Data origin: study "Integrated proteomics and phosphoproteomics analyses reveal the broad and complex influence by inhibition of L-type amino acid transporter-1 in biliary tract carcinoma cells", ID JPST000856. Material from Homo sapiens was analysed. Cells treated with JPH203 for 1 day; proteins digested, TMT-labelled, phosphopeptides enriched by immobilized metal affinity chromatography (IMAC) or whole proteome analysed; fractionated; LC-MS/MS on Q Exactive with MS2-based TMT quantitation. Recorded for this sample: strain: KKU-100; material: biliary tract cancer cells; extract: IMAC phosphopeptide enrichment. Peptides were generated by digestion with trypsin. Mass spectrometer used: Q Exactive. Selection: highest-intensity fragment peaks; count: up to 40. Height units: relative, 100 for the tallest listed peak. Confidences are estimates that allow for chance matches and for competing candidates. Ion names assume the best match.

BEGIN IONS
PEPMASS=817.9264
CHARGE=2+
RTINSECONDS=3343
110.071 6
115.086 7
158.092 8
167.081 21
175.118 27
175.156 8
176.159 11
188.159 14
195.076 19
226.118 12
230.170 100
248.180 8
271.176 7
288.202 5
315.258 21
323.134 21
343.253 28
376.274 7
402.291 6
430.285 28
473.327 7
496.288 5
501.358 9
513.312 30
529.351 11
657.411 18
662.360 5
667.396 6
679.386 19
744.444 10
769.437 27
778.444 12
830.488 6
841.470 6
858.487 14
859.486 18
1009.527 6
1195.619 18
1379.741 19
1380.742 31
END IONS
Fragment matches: 175.118: y1 +R, 288.202: y2 +L, 513.312: y4 +PQ, 343.253: b1 +[TMT6plex]-L, 430.285: b2 +S, 529.351: b3 +V, 657.411: b4 +Q, 744.444: b5 +S, 858.487: b6 +N, 158.092: y1-NH3, 271.176: y2-NH3, 496.288: y4-NH3, 679.386: y6-H3PO4, 315.258: a1, 402.291: a2, 501.358: a3, 830.488: a6, 230.170: cleaved tag
What it could be:
1. [TMT6plex]-LSVQSNPS[Phospho]PQLR (confidence 99%)
Elemental formula: C64[13C]4H117N19[15N]O24P; Calculated monoisotopic mass: 1633.8392 Da; Precursor error: -0.6 ppm; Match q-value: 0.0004; Neutral mass: 1633.838 Da